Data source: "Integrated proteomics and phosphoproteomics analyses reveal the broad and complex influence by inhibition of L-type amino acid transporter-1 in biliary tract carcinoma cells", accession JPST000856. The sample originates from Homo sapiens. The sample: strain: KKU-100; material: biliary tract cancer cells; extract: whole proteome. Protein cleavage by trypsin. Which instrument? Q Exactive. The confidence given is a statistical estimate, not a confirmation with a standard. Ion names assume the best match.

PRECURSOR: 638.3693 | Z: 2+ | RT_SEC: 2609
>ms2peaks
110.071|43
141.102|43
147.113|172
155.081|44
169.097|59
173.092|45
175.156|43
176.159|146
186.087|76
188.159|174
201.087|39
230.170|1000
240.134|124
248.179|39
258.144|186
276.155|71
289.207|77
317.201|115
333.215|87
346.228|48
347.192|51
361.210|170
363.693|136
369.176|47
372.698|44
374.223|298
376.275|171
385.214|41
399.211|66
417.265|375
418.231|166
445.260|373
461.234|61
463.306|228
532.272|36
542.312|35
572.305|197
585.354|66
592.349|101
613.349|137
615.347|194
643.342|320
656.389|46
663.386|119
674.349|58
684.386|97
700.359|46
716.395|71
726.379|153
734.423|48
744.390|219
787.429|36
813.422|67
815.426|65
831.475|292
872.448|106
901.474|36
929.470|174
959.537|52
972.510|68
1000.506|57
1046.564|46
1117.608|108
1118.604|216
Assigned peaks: 376.275 y1 | 463.306 y2 | 592.349 y3 | 663.386 y4 | 734.423 y5 | 831.475 y6 | 959.537 y8 | 317.201 b1 | 374.223 b2 | 445.260 b3 | 542.312 b4 | 613.349 b5 | 684.386 b6 | 813.422 b7 | 289.207 a1 | 346.228 a2 | 417.265 a3 | 585.354 a5 | 656.389 a6 | 240.134 internal-APA | 369.176 internal-PAAE | 230.170 tag ion
Possible identities: {"(tmt)-SGAPAAESK(tmt)": "99%"}
Modified residues: a TMT 6/10/11-plex tag on the N-terminus and a TMT 6/10/11-plex tag on K9 | Elemental formula: C49[13C]8H96N12[15N]2O18 | Monoisotopic mass: 1274.7236 Da | Matched intensity: 48% | Backbone bonds with an ion: 8 of 8 | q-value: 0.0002 | Measured neutral mass: 1274.724 Da | Order taken from the database: none